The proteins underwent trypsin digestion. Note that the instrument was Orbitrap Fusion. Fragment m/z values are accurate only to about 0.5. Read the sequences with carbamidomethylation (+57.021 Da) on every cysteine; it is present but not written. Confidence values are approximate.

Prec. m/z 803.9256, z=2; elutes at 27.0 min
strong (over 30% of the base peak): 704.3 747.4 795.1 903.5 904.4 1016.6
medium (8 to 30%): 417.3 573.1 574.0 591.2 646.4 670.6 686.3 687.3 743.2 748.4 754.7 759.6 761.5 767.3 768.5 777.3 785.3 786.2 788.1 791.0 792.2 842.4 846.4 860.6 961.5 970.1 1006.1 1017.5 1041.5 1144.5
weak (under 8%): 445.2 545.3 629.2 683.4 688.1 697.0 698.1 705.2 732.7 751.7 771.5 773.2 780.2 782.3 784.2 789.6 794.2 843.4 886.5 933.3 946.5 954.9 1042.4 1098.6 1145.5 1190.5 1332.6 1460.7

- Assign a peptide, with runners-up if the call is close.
  EGYLQIGVTTQAAQK - 99%

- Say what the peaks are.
  y4 at 417.3 | y5 at 545.3 | y6 at 646.4 | y7 at 747.4 | y8 at 846.4 | y9 at 903.5 | y10 at 1016.6 | y11 at 1144.5 | y11(2+) at 573.1 | b5 at 591.2 | b6 at 704.3 | b7 at 761.5 | b8 at 860.6 | b9 at 961.5 | b13 at 1332.6 | b14 at 1460.7 | y9-NH3 at 886.5 | b4-H2O at 445.2 | b6-H2O at 686.3 | b8-H2O at 842.4 | precursor-H2O(2+) at 795.1 | b6 13C at 705.2 | y7 13C at 748.4 | y9 13C at 904.4 | y10 13C at 1017.5 | y11 13C at 1145.5

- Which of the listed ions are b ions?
  b5, b6, b7, b8, b9, b13 and b14.

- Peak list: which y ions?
  y4, y5, y6, y7, y8, y9, y10 and y11.